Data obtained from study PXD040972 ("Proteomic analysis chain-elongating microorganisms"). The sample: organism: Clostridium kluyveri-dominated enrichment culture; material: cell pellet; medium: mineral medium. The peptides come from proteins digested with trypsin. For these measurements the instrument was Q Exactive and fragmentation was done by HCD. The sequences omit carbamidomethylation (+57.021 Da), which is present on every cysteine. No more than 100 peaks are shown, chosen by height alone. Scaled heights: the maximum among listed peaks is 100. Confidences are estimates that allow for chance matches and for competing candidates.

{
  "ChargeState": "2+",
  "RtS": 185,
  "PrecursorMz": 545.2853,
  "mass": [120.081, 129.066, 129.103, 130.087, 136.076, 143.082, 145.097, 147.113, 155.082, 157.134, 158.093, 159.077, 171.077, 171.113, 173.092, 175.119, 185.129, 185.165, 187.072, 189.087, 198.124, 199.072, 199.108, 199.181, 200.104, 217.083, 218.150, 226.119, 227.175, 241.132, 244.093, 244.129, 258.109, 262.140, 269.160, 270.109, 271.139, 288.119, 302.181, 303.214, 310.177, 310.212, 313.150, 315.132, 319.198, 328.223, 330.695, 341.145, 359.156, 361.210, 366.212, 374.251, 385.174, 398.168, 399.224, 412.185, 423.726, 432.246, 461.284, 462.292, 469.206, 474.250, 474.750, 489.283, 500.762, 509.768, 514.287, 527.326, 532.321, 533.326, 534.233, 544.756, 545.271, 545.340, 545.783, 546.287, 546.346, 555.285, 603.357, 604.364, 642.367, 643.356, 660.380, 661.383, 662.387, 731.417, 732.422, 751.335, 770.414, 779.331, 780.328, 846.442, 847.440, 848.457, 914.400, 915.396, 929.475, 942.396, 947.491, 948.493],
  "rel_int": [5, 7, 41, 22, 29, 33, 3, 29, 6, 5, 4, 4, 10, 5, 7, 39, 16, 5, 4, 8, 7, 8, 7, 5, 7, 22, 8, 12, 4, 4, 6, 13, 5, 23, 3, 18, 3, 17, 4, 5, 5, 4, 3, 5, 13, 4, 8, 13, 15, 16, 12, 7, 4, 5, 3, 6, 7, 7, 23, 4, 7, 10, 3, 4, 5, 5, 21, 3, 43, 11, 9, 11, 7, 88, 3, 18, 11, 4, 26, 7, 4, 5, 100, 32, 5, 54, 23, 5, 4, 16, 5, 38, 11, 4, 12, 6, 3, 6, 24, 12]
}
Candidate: AATDAGAASAKR
Posterior probability: 99%
Alternative assignments: -
Mods: none
Formula: C43H76N16O17
Calculated mass: 1088.5574 Da
Precursor error: -1.3 ppm
Bonds covered: 11 of 11
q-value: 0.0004
Observed mass: 1088.556 Da
Fragment assignments: int AG (129.066) | b2 (143.082) | int AT-CO (145.097) | int AT-H2O (155.082) | y1-NH3 (158.093) | int AS (159.077) | int AT (173.092) | y1 (175.119) | int DA (187.072) | int TD-CO (189.087) | int TD-H2O (199.072) | int AGA (200.104) | int TD (217.083) | b3-H2O (226.119) | int DAG (244.093) | b3 (244.129) | int ATD-H2O (270.109) | int AGAA (271.139) | int ATD (288.119) | y6++ (302.181) | y2 (303.214) | int DAGA (315.132) | y7++ (330.695) | b4-H2O (341.145) | b4 (359.156) | y8++ (366.212) | y3 (374.251) | b5-H2O (412.185) | y9++ (423.726) | y4 (461.284) | b6-H2O (469.206) | y10++ (474.250) | y10++ M+1 (474.750) | y11-H2O++ (500.762) | y11++ (509.768) | y5 (532.321) | y5 M+1 (533.326) | y6 (603.357) | y6 M+1 (604.364) | y7-H2O (642.367) | y7-NH3 (643.356) | y7 (660.380) | y7 M+1 (661.383) | y7 M+2 (662.387) | y8 (731.417) | y8 M+1 (732.422) | y9 (846.442) | y9 M+1 (847.440) | y10-H2O (929.475) | y10 (947.491) | y10 M+1 (948.493)